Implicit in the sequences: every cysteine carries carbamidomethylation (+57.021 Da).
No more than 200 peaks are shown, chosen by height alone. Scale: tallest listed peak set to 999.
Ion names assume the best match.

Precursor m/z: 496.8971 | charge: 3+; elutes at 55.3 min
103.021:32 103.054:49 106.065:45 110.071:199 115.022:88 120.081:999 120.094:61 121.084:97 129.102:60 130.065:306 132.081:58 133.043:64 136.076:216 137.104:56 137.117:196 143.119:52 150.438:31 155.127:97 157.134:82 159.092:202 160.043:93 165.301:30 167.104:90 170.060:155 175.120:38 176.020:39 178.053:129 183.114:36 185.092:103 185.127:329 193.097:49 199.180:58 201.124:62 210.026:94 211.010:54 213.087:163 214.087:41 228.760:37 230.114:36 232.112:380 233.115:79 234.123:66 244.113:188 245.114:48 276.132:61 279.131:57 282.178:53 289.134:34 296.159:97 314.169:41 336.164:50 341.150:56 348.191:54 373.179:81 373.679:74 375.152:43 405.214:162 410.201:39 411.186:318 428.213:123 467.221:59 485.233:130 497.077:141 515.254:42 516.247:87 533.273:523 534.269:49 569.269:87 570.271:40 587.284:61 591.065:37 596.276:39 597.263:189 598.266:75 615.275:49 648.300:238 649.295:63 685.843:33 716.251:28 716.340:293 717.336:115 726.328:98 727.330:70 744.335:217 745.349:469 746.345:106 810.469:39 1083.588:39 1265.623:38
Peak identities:
Imm-F	120.081
Imm-F+i	121.084
Imm-Y	136.076
Imm-W	159.092
PD-CO internal	185.092
y1	185.127
PD internal	213.087
b2-NH3	279.131
b2	296.159
y2	348.191
y6^2	373.179
y6^2+i	373.679
y3	405.214
b3	411.186
y4-NH3	516.247
y4	533.273
a4	569.269
a4+i	570.271
b4	597.263
b4+i	598.266
y5	648.300
a5	716.340
b5-H2O	726.328
b5-H2O+i	727.330
b5	744.335
y6	745.349
ID: ER(+10.01)DWFPDQGYR(+10.01) (very high, 99%)
Modified residues: a heavy SILAC label on R2 and a heavy SILAC label on R11
Formula: C54[13C]12H89N11[15N]8O20
Monoisotopic mass: 1487.6697 Da
Matched intensity: 52%
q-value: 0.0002
Source protein: Protein PRRC2C (PRRC2C, Q9Y520)
Location: 1176-1186

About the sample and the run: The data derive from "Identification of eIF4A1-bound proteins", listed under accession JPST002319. The biological source of the sample is Homo sapiens. Sample details: strain: HEK293; material: cells; extract: streptavidin pulldown; silac mix: light naive cells vs heavy SBP-tagged eIF4A1-expressing cells. Enzyme used for proteolysis: trypsin. Spectrometer: Q Exactive.